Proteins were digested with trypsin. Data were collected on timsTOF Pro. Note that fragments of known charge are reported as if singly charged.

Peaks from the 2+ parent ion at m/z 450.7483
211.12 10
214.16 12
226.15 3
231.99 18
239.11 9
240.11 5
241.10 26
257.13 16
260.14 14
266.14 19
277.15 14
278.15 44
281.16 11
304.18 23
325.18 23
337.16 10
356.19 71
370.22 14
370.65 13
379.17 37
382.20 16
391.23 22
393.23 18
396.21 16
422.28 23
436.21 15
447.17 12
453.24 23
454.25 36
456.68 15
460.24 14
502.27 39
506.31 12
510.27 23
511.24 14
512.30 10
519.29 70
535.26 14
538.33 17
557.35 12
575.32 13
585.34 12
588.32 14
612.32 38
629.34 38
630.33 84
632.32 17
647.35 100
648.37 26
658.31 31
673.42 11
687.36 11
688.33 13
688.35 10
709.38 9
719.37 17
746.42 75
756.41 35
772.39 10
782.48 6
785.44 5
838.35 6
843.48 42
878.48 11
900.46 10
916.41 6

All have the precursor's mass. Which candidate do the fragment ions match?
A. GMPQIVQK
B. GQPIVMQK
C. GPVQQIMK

Answer: C

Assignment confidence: secure, 99%
Ions assigned:
ion	m/z
y5	647.35
y5-NH3	630.33
y6	746.42
VQQ internal	356.19
y4	519.29
y2	278.15
y7	843.48
y4-NH3	502.27
b5	510.27
y3	391.23
b4	382.20
a3	226.15